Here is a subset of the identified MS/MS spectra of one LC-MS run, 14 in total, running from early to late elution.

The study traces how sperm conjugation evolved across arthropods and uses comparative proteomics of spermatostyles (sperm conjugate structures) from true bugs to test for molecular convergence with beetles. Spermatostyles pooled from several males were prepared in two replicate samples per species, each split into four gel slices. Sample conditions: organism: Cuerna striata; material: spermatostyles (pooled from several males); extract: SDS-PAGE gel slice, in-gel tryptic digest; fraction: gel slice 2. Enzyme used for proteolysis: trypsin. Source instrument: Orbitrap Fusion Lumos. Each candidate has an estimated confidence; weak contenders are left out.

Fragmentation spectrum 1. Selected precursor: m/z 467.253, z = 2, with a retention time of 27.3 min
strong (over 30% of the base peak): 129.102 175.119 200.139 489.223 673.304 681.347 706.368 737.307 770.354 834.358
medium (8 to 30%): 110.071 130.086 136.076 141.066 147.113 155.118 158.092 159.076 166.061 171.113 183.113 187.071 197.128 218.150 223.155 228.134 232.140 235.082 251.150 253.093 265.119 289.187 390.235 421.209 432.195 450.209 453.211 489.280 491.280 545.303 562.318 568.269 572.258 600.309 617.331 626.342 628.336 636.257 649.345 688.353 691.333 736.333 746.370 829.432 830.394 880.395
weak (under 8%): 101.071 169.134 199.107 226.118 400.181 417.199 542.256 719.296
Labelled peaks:
y1-H2O: 129.102
y1-NH3: 130.086
y1: 147.113
a2: 200.139
y2: 218.150
b2: 228.134
y3: 289.187
y4: 390.235
y5: 491.280
y6: 562.318
y7: 649.345
y8-H2O: 688.353
y8: 706.368
b9-NH3: 770.354
Call: NLGSATTAAK
Certainty: near certain, 99%
Modified residues: none
Observed mass: 932.491 Da
Probable second peptide in the scan: VPTM(+15.99)GPC(+57.02)R, 2+, precursor 467.22. Ions: y1 175.119, b2 197.128, y4 489.223, y5 636.257, y6 737.307, y7 834.358

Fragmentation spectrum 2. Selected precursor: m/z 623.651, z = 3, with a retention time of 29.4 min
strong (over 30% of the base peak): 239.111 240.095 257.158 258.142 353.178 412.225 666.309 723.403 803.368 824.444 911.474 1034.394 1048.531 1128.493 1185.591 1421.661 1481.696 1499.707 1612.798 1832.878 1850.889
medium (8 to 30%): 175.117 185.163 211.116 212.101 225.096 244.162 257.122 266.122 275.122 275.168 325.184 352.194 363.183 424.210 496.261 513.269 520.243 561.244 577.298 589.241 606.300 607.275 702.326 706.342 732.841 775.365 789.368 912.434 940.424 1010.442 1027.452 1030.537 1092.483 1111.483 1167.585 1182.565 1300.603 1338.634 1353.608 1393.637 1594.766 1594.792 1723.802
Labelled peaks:
internal HS: 225.096
b2-H2O: 239.111
b2-NH3: 240.095
b2: 257.122
y2-H2O: 257.158
y2-NH3: 258.142
internal HQ: 266.122
internal HH: 275.122
y2: 275.168
b3-H2O: 352.194
b3-NH3: 353.178
y3: 412.225
b4-NH3: 424.210
y4: 513.269
internal PLTHQ: 577.298
b6-H2O: 666.309
y12-NH3++: 706.342
y6: 723.403
b14-NH3++: 789.368
b7-H2O: 803.368
y7: 824.444
y8: 911.474
b8-H2O: 940.424
b9-H2O: 1027.452
y9-H2O: 1030.537
y9: 1048.531
b10-H2O: 1128.493
y10-H2O: 1167.585
y10: 1185.591
y11: 1300.603
b12-H2O: 1338.634
y13-H2O: 1481.696
y13: 1499.707
b14: 1594.766
y14-H2O: 1594.792
y14: 1612.798
y15-NH3: 1723.802
Call: QQLAQDHHSTPLTHQK
Certainty: very likely, 90%
Modified residues: none
Observed mass: 1867.931 Da

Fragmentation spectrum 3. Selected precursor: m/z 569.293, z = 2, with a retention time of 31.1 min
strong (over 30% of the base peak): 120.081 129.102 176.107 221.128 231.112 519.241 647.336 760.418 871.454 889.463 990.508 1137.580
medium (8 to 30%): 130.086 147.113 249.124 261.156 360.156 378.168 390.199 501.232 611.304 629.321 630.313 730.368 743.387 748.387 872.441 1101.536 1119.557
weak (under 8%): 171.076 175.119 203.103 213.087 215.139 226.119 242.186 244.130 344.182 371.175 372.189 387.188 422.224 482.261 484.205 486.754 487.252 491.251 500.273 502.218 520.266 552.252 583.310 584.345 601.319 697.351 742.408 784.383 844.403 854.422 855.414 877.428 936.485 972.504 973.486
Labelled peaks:
imm(F): 120.081
y1-H2O: 129.102
y1-NH3: 130.086
y1: 147.113
a2: 221.128
b2-H2O: 231.112
internal LK: 242.186
y2-NH3: 244.130
b2: 249.124
y2: 261.156
internal TEL: 344.182
b3-H2O: 360.156
y3-H2O: 372.189
b3: 378.168
internal KEE: 387.188
y3: 390.199
y8-H2O++: 486.754
b4: 491.251
internal ELKE: 500.273
y4-H2O: 501.232
y4-NH3: 502.218
y4: 519.241
y5-H2O: 629.321
y5-NH3: 630.313
y5: 647.336
y6-H2O: 742.408
y6-NH3: 743.387
b6: 748.387
y6: 760.418
y7-H2O: 871.454
y7-NH3: 872.441
b7: 877.428
y7: 889.463
y8-H2O: 972.504
y8-NH3: 973.486
y8: 990.508
prec: 1137.580
Call: FTELKEENK
Certainty: near certain, 99%
Modified residues: none
Observed mass: 1136.571 Da

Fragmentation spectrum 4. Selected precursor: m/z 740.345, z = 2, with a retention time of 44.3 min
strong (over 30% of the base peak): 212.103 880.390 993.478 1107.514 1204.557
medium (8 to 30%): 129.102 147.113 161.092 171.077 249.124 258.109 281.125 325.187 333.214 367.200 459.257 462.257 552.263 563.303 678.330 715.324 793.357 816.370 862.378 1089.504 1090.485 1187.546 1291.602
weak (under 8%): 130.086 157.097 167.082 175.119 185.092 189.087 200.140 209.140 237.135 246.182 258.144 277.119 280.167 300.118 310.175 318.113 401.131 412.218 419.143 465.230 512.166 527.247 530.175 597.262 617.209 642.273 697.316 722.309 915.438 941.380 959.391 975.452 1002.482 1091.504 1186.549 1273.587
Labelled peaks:
y1-H2O: 129.102
y1-NH3: 130.086
y1: 147.113
internal SP-CO: 157.097
a2: 161.092
internal SP-H2O: 167.082
b2-H2O: 171.077
internal SP: 185.092
b2: 189.087
internal PN: 212.103
y2: 246.182
b3-H2O: 258.109
internal PNL: 325.187
y3: 333.214
internal SPNL: 412.218
internal SDDT: 419.143
y4: 462.257
internal PNLSD: 527.247
y5: 563.303
internal PNLSDD: 642.273
y6: 678.330
y7: 793.357
y8-H2O: 862.378
y8: 880.390
y9: 993.478
y10-H2O: 1089.504
y10-NH3: 1090.485
y10: 1107.514
y11-H2O: 1186.549
y11-NH3: 1187.546
y12-H2O: 1273.587
y12: 1291.602
Call: TSSPNLSDDTESVK
Certainty: near certain, 99%
Modified residues: none
Observed mass: 1478.675 Da
Probable second peptide in the scan: FEDSSVTYSGSSSK, 2+, precursor 740.83. Ions: b2 277.119, y5 465.230, y6 552.263, y7 715.324, y8 816.370, y9 915.438

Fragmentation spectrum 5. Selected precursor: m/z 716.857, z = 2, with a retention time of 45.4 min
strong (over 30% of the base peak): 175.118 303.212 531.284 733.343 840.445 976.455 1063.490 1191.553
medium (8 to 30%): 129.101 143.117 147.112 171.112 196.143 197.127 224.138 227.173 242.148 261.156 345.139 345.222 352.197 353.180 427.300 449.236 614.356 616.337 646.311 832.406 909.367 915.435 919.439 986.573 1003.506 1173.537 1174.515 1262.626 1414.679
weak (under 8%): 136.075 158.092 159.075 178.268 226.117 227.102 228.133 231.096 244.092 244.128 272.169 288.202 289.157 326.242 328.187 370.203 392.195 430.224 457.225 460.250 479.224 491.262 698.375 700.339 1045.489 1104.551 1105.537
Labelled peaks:
y1-NH3: 158.092
y1: 175.118
b2-H2O: 224.138
internal GSV-H2O: 226.117
b2: 242.148
internal GSV: 244.128
y3: 345.222
b3-H2O: 352.197
b3-NH3: 353.180
b3: 370.203
y4: 460.250
y5: 531.284
y6: 646.311
y7: 733.343
y8: 832.406
y9: 919.439
y10: 976.455
y11-H2O: 1045.489
y11: 1063.490
y12-H2O: 1173.537
y12-NH3: 1174.515
y12: 1191.553
Call: QLQSGSVSDADVAR
Certainty: near certain, 99%
Modified residues: none
Observed mass: 1431.699 Da
Probable second peptide in the scan: GIASTYPEPVDKR, 2+, precursor 716.88. Ions: b2 171.112, y2 303.212, b5 430.224, y5 614.356, y7 840.445, y8 1003.506, y11 1262.626

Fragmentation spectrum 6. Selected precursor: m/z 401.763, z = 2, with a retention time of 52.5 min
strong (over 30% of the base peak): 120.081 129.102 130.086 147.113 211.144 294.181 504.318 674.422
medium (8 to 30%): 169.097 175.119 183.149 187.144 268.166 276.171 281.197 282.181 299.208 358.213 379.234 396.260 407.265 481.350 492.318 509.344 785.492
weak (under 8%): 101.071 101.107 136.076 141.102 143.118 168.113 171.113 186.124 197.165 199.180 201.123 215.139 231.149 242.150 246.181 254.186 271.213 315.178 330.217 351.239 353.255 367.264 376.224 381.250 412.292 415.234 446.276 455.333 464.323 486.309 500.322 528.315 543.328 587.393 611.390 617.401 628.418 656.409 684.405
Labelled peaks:
a1: 101.107
imm(F): 120.081
y1-H2O: 129.102
y1-NH3: 130.086
internal GI-CO: 143.118
y1: 147.113
b2-H2O: 168.113
b2-NH3: 169.097
internal GI: 171.113
internal IP-CO: 183.149
b2: 186.124
internal IP: 211.144
internal GIP: 268.166
a3: 271.213
y2-H2O: 276.171
b3-H2O: 281.197
b3-NH3: 282.181
y2: 294.181
b3: 299.208
internal PLF: 358.213
b4-NH3: 379.234
internal GIPL: 381.250
b4: 396.260
y3: 407.265
a5: 481.350
y4-H2O: 486.309
b5-NH3: 492.318
y4: 504.318
b5: 509.344
y5: 617.401
a6: 628.418
b6: 656.409
y6: 674.422
Call: KGIPLFK
Certainty: near certain, 99%
Modified residues: none
Observed mass: 801.511 Da

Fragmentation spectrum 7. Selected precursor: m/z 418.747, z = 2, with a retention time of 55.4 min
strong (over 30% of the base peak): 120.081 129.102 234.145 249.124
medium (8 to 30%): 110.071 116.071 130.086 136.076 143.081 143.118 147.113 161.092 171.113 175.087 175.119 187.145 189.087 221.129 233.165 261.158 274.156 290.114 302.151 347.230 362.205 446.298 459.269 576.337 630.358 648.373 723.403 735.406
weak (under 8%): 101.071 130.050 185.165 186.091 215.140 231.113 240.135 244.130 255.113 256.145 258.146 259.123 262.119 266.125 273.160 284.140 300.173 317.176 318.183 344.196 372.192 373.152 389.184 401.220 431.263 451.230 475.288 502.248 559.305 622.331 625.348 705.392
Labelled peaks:
imm(F): 120.081
y1-H2O: 129.102
y1-NH3: 130.086
y1: 147.113
a2: 233.165
y2-NH3: 244.130
b2: 261.158
b3-H2O: 344.196
b3: 362.205
b4: 475.288
y5-NH3: 559.305
b5: 576.337
y6-H2O: 705.392
y6: 723.403
Call: IFTLTNK
Certainty: near certain, 99%
Modified residues: none
Observed mass: 835.479 Da

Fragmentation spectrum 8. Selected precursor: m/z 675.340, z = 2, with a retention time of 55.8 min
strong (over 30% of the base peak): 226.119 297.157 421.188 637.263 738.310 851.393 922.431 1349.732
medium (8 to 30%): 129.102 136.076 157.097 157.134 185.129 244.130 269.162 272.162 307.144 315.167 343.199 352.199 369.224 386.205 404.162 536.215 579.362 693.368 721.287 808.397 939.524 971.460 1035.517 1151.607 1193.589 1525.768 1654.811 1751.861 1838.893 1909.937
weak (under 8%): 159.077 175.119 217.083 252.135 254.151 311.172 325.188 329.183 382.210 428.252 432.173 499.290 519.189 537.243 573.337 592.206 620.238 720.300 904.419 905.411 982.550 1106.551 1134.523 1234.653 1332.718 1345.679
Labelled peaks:
a2: 129.102
b2: 157.097
internal AI-CO: 157.134
internal SA: 159.077
internal AI: 185.129
internal TD: 217.083
b3-H2O: 226.119
b3: 244.130
internal SAI-H2O: 254.151
internal SAI: 272.162
b4-H2O: 297.157
y2: 307.144
b4: 315.167
internal SAIA: 343.199
y3-NH3: 404.162
y3: 421.188
b5: 428.252
internal TTDN: 432.173
b6: 499.290
y4-NH3: 519.189
y4: 536.215
y5-NH3: 620.238
y5: 637.263
y6-H2O: 720.300
y6-NH3: 721.287
y6: 738.310
y7: 851.393
y8-H2O: 904.419
y8-NH3: 905.411
y8: 922.431
y9: 1035.517
y10: 1106.551
y11: 1193.589
Call: GVSAIAITTDNC(+57.02)K
Certainty: near certain, 99%
Modified residues: carbamidomethylation on C12
Observed mass: 1348.665 Da

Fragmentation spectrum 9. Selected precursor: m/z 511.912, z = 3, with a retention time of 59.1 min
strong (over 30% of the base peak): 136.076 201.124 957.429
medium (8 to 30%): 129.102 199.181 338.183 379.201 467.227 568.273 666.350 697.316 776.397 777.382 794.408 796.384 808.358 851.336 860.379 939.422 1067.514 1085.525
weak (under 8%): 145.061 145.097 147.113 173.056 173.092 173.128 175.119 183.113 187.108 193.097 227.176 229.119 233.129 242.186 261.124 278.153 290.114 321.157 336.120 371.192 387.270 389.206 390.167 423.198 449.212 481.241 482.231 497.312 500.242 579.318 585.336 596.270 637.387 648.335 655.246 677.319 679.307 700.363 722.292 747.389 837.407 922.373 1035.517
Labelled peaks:
imm(Y): 136.076
a2: 145.061
b2: 173.056
y1: 175.119
internal PY-CO: 233.129
internal LK: 242.186
internal PY: 261.124
y2-NH3: 321.157
b3: 336.120
y2: 338.183
internal PYE: 390.167
y3-H2O: 449.212
y3: 467.227
y4: 568.273
y5-H2O: 679.307
y5: 697.316
b7: 837.407
y6: 860.379
y7-H2O: 939.422
y7: 957.429
b9: 1067.514
y8: 1085.525
Call: DGYLKPYETEYR
Certainty: near certain, 99%
Modified residues: none
Observed mass: 1532.714 Da
Probable second peptide in the scan: DLQSSITMK, 2+, precursor 511.76. Ions: y1 147.113, b2 229.119, y2 278.153, y3 379.201, y5 579.318, y6 666.350, y7 794.408

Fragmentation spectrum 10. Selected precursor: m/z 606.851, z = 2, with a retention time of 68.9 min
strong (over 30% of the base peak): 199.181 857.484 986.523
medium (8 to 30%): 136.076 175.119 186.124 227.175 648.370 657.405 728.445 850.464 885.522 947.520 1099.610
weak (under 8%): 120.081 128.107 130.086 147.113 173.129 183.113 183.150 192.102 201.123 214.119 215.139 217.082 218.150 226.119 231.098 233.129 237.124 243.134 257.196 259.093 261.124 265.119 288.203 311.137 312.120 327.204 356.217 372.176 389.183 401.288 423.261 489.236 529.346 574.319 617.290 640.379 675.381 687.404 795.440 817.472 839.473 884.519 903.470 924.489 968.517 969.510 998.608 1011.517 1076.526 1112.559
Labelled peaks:
y1: 175.119
a2: 199.181
internal IE-CO: 215.139
b2: 227.175
internal EE-CO: 231.098
internal IE: 243.134
internal EE: 259.093
y2: 288.203
b3: 356.217
internal IEE: 372.176
y3: 401.288
y4: 529.346
y5-NH3: 640.379
y5: 657.405
y6: 728.445
y7-H2O: 839.473
y7: 857.484
y8-H2O: 968.517
y8: 986.523
y9: 1099.610
Call: IIEEAQQILR
Certainty: near certain, 99%
Modified residues: none
Observed mass: 1211.687 Da
Probable second peptide in the scan: YTPYLDQIAK, 2+, precursor 606.32. Ions: y1 147.113, y2 218.150, b2 265.119, y5 574.319, y6 687.404, y7 850.464, y8 947.520

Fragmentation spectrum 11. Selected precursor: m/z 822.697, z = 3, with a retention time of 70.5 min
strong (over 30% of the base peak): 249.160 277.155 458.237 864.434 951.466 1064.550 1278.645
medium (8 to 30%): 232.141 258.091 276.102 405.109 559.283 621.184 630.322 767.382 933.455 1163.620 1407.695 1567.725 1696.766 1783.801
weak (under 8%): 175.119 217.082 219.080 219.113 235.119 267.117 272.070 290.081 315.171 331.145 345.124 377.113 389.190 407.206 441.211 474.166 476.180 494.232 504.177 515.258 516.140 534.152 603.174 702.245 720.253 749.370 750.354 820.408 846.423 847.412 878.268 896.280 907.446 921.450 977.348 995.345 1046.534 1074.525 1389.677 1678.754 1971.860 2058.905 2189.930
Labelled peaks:
y1: 175.119
internal SE: 217.082
internal MS: 219.080
y2: 232.141
internal PH: 235.119
a2: 249.160
internal MSG-H2O: 258.091
internal EC(+57.02)-H2O: 272.070
internal MSG: 276.102
b2: 277.155
internal EC(+57.02): 290.081
internal SEC(+57.02): 377.113
internal C(+57.02)ED: 405.109
internal PHAT: 407.206
y4-NH3: 441.211
y4: 458.237
internal C(+57.02)EDV: 504.177
internal EC(+57.02)ED: 534.152
y5: 559.283
y6: 630.322
y7-H2O: 749.370
y7-NH3: 750.354
y7: 767.382
y8-H2O: 846.423
y8-NH3: 847.412
y8: 864.434
y9-H2O: 933.455
y9: 951.466
y10-H2O: 1046.534
y10: 1064.550
y11: 1163.620
y12: 1278.645
y13-H2O: 1389.677
y13: 1407.695
y14: 1567.725
y15-H2O: 1678.754
y15: 1696.766
y16: 1783.801
y18: 1971.860
y19: 2058.905
y20: 2189.930
Call: LYMSGMSEC(+57.02)EDVISPHATPEGR
Certainty: near certain, 99%
Modified residues: carbamidomethylation on C9
Observed mass: 2465.069 Da

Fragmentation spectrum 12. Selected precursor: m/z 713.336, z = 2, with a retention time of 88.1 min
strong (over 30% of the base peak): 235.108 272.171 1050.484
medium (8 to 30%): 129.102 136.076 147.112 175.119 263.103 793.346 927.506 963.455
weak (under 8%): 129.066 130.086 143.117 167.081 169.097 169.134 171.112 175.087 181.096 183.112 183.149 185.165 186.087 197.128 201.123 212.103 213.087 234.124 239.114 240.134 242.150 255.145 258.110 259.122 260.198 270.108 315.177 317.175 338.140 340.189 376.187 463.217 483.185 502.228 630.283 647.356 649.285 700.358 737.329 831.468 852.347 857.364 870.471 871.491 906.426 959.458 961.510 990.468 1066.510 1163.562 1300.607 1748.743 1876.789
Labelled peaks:
imm(Y): 136.076
internal GI-CO: 143.117
internal GI: 171.112
y1: 175.119
internal LS-H2O: 183.112
internal LS: 201.123
internal DP: 213.087
a2: 235.108
y2-NH3: 255.145
b2: 263.103
y2: 272.171
b3: 376.187
b4: 463.217
b5-H2O: 502.228
y5: 630.283
y6: 793.346
y7: 906.426
y8: 963.455
y9: 1050.484
y10: 1163.562
Call: DFLSGIYENDPR
Certainty: near certain, 99%
Modified residues: none
Observed mass: 1424.657 Da

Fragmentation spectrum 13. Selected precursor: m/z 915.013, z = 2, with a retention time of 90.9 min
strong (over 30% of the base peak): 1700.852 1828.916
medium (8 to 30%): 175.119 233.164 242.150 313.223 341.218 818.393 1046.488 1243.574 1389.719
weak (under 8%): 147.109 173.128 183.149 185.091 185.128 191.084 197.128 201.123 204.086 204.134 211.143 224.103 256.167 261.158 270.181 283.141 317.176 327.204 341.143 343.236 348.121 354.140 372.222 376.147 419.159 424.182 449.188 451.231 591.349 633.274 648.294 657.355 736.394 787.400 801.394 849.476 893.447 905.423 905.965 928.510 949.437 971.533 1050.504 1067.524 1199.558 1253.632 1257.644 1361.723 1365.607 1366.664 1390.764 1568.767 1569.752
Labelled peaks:
y1: 147.109
b2: 185.128
b3: 242.150
a4: 313.223
b4: 341.218
y3-H2O: 343.236
y6: 736.394
y7: 849.476
y12: 1389.719
Call: AIGVVPQDTVLFNNTIK
Certainty: very likely, 90%
Modified residues: none
Observed mass: 1828.011 Da

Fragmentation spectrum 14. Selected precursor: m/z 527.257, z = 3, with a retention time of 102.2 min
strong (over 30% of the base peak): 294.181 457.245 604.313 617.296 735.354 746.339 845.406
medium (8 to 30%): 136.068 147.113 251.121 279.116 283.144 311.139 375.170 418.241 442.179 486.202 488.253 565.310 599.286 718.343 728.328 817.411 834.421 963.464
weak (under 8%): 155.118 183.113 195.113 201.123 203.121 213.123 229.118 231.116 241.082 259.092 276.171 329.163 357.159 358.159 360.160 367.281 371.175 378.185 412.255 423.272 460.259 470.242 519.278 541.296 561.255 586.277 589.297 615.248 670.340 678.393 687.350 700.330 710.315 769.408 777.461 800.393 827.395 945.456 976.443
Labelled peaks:
y1: 147.113
internal DL-CO: 201.123
internal VM-CO: 203.121
internal DL: 229.118
internal VM: 231.116
internal EE-H2O: 241.082
internal MF-CO: 251.121
internal EE: 259.092
y2-H2O: 276.171
internal MF: 279.116
internal FY-CO: 283.144
y2: 294.181
internal FY: 311.139
b3-H2O: 357.159
internal DLE: 358.159
internal MDL: 360.160
b3: 375.170
internal VMF: 378.185
internal MFY: 442.179
y3: 457.245
a4: 460.259
b4-H2O: 470.242
b4: 488.253
a5: 589.297
b5-H2O: 599.286
y4: 604.313
b5: 617.296
a6: 718.343
b6-H2O: 728.328
y5: 735.354
b6: 746.339
a7: 817.411
b7-H2O: 827.395
y6: 834.421
b7: 845.406
y7-H2O: 945.456
y7: 963.464
b8: 976.443
Call: KMDLEEVMFYFK
Certainty: near certain, 99%
Modified residues: none
Observed mass: 1578.749 Da
Probable second peptide in the scan: EMNYYTVLFGVSR, 3+, precursor 526.93. Ions: y4 418.241, y5 565.310, y6 678.393, y7 777.461